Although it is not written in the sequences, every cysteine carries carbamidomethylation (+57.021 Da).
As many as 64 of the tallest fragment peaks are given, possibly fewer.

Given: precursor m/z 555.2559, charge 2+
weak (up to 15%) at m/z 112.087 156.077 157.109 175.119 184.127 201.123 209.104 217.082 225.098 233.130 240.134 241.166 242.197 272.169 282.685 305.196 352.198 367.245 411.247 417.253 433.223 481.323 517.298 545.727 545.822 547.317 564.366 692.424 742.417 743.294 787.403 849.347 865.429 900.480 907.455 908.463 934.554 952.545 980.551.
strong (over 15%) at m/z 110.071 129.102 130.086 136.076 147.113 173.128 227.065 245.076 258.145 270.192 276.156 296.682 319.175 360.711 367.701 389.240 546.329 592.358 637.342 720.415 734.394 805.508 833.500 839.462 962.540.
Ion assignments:
- immonium H, 110.07
- immonium R-NH3, 112.09
- y1-H2O, 157.11
- y1, 175.12
- a2, 217.08
- b2-H2O, 227.07
- b2, 245.08
- y5 2+, 319.18
- y6 2+, 367.70
- y3, 411.25
- y7 2+, 433.22
- y5, 637.34
- y6, 734.39
- y7, 865.43
Assignment: EDMPPEHVR, probability 0.99
Modified residues: none | Molecular formula: C46H72N14O16S | Calculated mass: 1108.4971 Da | Matched intensity: 29% | Cleavages seen: 5 of 8 | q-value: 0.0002 | Protein match: Pre-mRNA-processing-splicing factor 8 (PRPF8, Q6P2Q9) | Measured neutral mass: 1108.497 Da

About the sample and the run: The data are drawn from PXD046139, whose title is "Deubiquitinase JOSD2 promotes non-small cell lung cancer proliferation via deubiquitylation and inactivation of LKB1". Sample from Homo sapiens. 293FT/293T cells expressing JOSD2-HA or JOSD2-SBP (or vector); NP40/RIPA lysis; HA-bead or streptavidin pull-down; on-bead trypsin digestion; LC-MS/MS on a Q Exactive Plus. Experimental condition: material: cell lysate affinity pull-down. For digestion, trypsin was used. Instrument = Q Exactive Plus; fragmentation = HCD.